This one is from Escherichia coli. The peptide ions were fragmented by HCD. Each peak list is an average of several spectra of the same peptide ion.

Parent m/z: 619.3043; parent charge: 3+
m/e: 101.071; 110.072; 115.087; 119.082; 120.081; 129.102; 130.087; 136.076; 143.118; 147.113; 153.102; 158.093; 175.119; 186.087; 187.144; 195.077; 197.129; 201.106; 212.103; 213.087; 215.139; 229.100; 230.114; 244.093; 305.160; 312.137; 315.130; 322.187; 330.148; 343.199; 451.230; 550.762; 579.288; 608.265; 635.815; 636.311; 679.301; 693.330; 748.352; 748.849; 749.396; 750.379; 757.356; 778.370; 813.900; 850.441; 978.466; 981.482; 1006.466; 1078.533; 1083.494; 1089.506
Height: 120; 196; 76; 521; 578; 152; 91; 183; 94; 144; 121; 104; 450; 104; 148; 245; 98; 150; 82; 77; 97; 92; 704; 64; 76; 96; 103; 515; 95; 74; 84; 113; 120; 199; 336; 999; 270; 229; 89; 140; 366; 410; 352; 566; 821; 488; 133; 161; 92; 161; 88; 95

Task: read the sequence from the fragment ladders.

Taking the precursor at m/z 619.3043 with its charge of 3+, we get a neutral mass of 1854.891 Da.

The y ions, taken from the C-terminus, build up from water plus a proton (19.018):
y1 175.119: +156.101 = R
y2 322.187: +147.068 = F
y3 451.230: +129.043 = E
y4 579.288: +128.058 = Q
y5 636.311: +57.023 = G
y6 749.396: +113.085 = L/I
y7 850.441: +101.045 = T
y8 981.482: +131.041 = M
y9 1078.533: +97.051 = P
Remaining mass between the last y ion and MH+: 777.37 = residues left unassigned

Beginning at a proton (1.007), read the b ions from the N-terminus:
b2 230.114: +229.107 = a gap that may be Q + T (this step gives no order)
b3 343.199: +113.085 = L/I
b 608.265: +265.066 = residues left unassigned
b 679.301: +71.036 = A
b 778.370: +99.069 = V
b 1006.466: +228.096 = a gap that may be D + L/I, or E + V, or M + P, or N + N (this step gives no order)

So far the sequence reads (229.107 Da)L(265.066 Da)AVPMTLGQEFR, with masses in place of the unread parts. L is written for L/I.

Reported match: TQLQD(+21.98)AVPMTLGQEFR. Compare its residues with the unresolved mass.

- TQ: calculated 229.106, observed 229.107
- QD(+21.98): calculated 265.067, observed 265.066
Peptide mass: 1854.891 Da (calculated).

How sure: confident
Marked peaks:
  636.311 y5
  813.900 y14^2+
  230.114 b2
  120.081 immonium F
  778.370 b7
  322.187 y2
  850.441 y7
  175.119 y1
  750.379 a7
  749.396 y6
  757.356 y13^2+
  679.301 b6
  693.330 y12^2+
  608.265 b5
  1078.533 y9
  981.482 y8
  201.106 PM-CO internal
  187.144 TL-CO internal
  748.849 y13-NH3^2+
  978.466 a9
  101.071 immonium Q
  579.288 y4
  158.093 y1-NH3
  186.087 GQ internal
  315.130 GQE internal
  197.129 VP internal
  215.139 TL internal
  312.137 PMT-H2O internal
  1089.506 b10-H2O
  330.148 PMT internal
  229.100 PM internal
  1006.466 b9
  748.352 y13-H2O^2+
  451.230 y3
  212.103 b2-H2O
  213.087 b2-NH3
  305.160 y2-NH3
  343.199 b3